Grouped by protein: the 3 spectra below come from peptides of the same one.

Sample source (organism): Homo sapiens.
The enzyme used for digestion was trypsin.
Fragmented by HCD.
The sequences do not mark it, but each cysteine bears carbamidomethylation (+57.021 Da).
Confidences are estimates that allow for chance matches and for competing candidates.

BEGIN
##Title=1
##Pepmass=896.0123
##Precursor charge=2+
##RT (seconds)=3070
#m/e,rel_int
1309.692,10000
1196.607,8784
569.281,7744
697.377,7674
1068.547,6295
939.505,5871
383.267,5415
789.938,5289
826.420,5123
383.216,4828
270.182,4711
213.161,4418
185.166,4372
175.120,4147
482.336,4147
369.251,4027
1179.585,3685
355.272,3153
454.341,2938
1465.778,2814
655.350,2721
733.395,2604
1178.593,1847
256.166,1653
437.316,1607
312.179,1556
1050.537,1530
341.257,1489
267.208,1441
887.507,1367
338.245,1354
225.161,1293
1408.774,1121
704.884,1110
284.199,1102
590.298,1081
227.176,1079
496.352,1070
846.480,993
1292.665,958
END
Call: VLLGVIQELEKGEAHR (confident, 99%)
Matched peaks: y1 (175.12), a2 (185.17), b2 (213.16), int(LL) (227.18), int(LGV) (270.18), int(LLG) (284.20), y2 (312.18), a4 (355.27), y3 (383.22), b4 (383.27), a5 (454.34), b5 (482.34), y5 (569.28), y10-NH3++ (590.30), y11++ (655.35), y6 (697.38), y12++ (704.88), y13++ (733.40), y14++ (789.94), y7 (826.42), y15++ (846.48), precursor-NH3++ (887.51), y8 (939.51), y9-H2O (1050.54), y9 (1068.55), y10-H2O (1178.59), y10-NH3 (1179.59), y10 (1196.61), y11-NH3 (1292.67), y11 (1309.69), y13 (1465.78)

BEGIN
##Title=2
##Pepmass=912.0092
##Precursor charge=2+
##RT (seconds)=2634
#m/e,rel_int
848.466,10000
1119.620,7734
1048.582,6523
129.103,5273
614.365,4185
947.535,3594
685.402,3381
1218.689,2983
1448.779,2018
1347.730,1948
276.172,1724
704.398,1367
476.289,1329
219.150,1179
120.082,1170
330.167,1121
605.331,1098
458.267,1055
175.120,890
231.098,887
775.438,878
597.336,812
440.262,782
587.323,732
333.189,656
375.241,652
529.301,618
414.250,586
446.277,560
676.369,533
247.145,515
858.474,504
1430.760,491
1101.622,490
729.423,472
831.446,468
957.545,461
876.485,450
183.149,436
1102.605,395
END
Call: VFKTEVATVYAPALSAR (confident, 99%)
Matched peaks: imm F (120.08), y1 (175.12), a2 (219.15), int(TE) (231.10), b2 (247.15), int(FK) (276.17), int(TEV) (330.17), y3 (333.19), b3 (375.24), y4 (446.28), b4 (476.29), b5-H2O (587.32), y6-NH3 (597.34), b5 (605.33), y6 (614.37), y7 (685.40), b6 (704.40), b7 (775.44), y8-NH3 (831.45), y8 (848.47), b8-H2O (858.47), b8 (876.49), y9 (947.54), b9-H2O (957.55), y10 (1048.58), y11 (1119.62), y12 (1218.69), y13 (1347.73), y14-H2O (1430.76), y14 (1448.78)

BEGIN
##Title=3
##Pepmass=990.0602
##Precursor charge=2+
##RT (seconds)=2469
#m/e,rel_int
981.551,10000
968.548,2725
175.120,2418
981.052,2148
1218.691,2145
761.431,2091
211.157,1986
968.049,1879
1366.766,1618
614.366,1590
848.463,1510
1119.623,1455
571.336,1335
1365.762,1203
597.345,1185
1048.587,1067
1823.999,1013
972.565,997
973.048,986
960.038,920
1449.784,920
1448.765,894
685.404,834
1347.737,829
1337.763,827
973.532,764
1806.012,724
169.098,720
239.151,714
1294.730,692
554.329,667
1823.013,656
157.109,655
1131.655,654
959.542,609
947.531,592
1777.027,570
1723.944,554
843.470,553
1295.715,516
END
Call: RVFKTEVATVYAPALSAR (confident, 99%)
Matched peaks: y1-H2O (157.11), int(AP) (169.10), y1 (175.12), b2-NH3 (239.15), y6-NH3 (597.35), y6 (614.37), y7 (685.40), b6 (761.43), b7-NH3 (843.47), y8 (848.46), y9 (947.53), precursor-H2O++ (981.05), precursor-NH3++ (981.55), y10 (1048.59), y11 (1119.62), b10 (1131.66), y12 (1218.69), b11 (1294.73), a12 (1337.76), y13 (1347.74), b12 (1365.76), b12 isotope (1366.77), y14 (1448.77), y16 (1723.94), y17-NH3 (1806.01), y17 (1823.01)

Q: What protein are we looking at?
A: Inhibitory synaptic factor 2A (INSYN2A, Q6ZSG2).

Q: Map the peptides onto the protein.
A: RVFKTEVATVYAPALSAR (247-264), VFKTEVATVYAPALSAR (248-264), VLLGVIQELEKGEAHR (378-393).

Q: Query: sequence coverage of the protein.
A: Covered residues: 34/479 (7%).